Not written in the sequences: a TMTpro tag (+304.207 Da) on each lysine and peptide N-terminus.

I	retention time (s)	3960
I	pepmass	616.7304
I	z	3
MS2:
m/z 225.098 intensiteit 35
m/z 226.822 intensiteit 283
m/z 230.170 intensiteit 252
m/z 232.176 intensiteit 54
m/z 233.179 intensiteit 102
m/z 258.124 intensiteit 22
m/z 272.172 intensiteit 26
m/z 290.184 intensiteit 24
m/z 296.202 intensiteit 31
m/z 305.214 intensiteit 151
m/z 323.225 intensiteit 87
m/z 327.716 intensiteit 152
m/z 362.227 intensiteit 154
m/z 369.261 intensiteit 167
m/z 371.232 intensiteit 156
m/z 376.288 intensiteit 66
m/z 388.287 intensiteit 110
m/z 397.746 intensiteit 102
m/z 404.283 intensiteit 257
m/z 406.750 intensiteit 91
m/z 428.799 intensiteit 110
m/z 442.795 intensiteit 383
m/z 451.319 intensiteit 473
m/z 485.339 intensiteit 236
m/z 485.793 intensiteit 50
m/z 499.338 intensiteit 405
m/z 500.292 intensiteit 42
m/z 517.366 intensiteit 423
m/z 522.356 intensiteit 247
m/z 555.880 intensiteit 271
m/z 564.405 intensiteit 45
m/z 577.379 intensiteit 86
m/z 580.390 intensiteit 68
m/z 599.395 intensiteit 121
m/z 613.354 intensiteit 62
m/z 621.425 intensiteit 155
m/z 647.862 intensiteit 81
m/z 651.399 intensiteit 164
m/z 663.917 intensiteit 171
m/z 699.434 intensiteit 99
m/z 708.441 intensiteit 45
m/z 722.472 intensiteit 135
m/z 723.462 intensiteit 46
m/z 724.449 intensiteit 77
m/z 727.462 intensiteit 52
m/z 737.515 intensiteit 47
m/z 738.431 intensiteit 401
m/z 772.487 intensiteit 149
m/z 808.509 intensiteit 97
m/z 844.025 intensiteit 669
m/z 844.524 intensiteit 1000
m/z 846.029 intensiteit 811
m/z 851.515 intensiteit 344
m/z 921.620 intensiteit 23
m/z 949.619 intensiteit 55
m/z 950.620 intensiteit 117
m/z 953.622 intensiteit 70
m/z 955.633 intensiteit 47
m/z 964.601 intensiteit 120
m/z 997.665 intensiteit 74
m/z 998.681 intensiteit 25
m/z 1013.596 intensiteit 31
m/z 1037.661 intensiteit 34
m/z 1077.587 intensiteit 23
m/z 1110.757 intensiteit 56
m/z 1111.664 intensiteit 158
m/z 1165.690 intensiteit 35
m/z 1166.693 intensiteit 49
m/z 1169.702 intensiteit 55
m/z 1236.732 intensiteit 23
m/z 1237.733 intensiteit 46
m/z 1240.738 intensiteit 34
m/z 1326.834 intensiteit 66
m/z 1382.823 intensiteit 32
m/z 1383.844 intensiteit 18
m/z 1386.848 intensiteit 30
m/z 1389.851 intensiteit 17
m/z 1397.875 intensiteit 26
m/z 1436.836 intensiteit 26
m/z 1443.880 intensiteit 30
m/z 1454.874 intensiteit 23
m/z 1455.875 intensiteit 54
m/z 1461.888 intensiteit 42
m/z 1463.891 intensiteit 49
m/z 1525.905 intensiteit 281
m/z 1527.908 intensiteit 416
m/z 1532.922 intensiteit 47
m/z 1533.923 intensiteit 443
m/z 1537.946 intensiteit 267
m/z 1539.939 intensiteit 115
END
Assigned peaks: 451.319 y1; 522.356 y2; 651.399 y3; 738.431 y4; 851.515 y5; 964.601 y6; 1111.664 y7; 737.515 b1; 369.261 b1^2+; 442.795 b2^2+; 997.665 b3; 499.338 b3^2+; 1110.757 b4; 555.880 b4^2+; 599.395 b5^2+; 1326.834 b6; 663.917 b6^2+; 1397.875 b7; 699.434 b7^2+; 305.214 whole tag
Sequence: KFILSEAK
Match probability: 99%
Mods: only the fixed ones
Calculated monoisotopic mass: 1847.1702 Da
Matched intensity: 30%
Organism: Bdellovibrio bacteriovorus

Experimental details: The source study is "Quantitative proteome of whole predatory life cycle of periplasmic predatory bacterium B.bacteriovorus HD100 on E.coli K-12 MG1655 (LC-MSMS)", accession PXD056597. The sample under study is from Bdellovibrio bacteriovorus HD100. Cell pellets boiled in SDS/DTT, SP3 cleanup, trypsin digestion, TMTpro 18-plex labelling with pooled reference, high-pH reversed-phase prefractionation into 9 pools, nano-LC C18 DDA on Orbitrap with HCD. Recorded for this sample: strain: HD100 and K-12 MG1655; material: cell pellet; genotype: wild type; medium: Ca/HEPES buffer. Digest: trypsin. Instrument = Orbitrap Fusion Lumos.